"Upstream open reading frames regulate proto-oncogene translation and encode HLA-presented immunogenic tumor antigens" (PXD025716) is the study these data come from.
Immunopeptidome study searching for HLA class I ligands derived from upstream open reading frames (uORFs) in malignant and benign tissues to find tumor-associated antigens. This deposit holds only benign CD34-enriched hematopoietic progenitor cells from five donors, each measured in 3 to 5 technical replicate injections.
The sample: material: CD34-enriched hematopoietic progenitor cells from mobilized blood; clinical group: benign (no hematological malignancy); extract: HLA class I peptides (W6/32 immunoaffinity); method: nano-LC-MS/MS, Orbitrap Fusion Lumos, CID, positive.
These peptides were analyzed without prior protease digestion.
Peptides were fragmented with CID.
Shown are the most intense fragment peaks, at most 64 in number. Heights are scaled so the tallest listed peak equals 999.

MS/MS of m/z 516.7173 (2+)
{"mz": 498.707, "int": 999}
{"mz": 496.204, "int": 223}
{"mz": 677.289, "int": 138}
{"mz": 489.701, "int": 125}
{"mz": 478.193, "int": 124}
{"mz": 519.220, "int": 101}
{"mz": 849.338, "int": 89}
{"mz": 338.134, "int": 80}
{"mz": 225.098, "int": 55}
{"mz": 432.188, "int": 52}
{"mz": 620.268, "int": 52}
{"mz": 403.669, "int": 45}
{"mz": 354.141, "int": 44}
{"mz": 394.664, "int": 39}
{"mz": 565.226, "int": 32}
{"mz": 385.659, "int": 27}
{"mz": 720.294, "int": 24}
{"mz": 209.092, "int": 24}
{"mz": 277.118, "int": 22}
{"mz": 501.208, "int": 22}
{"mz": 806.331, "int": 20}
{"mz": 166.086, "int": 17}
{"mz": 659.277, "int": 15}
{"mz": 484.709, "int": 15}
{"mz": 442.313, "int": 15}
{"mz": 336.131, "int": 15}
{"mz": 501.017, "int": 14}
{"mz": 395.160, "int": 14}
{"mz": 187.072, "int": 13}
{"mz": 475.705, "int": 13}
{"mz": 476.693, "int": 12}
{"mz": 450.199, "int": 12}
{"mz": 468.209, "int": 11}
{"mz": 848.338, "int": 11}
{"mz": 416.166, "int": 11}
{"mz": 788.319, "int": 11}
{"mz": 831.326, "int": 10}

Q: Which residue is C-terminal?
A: Phenylalanine, F.

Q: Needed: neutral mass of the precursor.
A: 1031.420 Da [(m/z − 1.00728) × 2].

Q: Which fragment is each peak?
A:
- 166.086: y1
- 432.188: y3
- 519.220: y4
- 620.268: y5
- 677.289: y6
- 806.331: y7
- 403.669: y7++
- 277.118: y2-H2O
- 501.208: y4-H2O
- 659.277: y6-H2O
- 788.319: y7-H2O
- 394.664: y7-H2O++
- 209.092: b2-H2O
- 338.134: b3-H2O
- 395.160: b4-H2O
- 496.204: b5-H2O
- 720.294: b7-H2O
- 849.338: b8-H2O
- 336.131: int(SHE-H2O)
- 354.141: int(SHE)

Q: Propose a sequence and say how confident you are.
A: EPEGTSHEF (0.99)

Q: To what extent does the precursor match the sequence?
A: Against the calculated m/z of 516.7171, the error is +0.4 ppm.

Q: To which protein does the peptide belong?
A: Metal-response element-binding transcription factor 2 (MTF2, Q9Y483), residues 364 to 372.